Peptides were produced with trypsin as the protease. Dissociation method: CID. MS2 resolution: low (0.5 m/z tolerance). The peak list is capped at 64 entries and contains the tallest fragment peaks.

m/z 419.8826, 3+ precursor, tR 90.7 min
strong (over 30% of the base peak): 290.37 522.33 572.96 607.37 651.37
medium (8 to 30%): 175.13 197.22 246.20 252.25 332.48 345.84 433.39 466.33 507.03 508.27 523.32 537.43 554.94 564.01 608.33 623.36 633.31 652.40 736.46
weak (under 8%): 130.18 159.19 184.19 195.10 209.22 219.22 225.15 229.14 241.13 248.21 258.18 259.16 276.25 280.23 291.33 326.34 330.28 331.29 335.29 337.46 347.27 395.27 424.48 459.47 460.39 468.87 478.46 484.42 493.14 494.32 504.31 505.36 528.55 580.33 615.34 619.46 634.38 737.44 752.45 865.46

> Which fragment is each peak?
159.19 is immonium W; 175.13 is y1; 197.22 is y3^2; 229.14 is y2-NH3; 246.20 is y2; 326.34 is y5^2; 433.39 is b7^2; 468.87 is y7^2; 504.31 is y4-H2O; 507.03 is b8^2; 522.33 is y4; 523.32 is y4 iso1; 537.43 is y8^2; 564.01 is y9-H2O^2; 572.96 is y9^2; 607.37 is b5; 608.33 is b5 iso1; 633.31 is y5-H2O; 634.38 is y5-H2O iso1; 651.37 is y5; 652.40 is y5 iso1; 736.46 is b6; 737.44 is b6 iso1; 865.46 is b7

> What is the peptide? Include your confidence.
LAHWVEEFAR [near certain, 99%]

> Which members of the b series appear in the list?
b5, b6, b7 and b8.

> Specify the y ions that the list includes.
y1, y2, y3, y4, y5, y7, y8 and y9.

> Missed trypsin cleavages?
Missed sites: 0.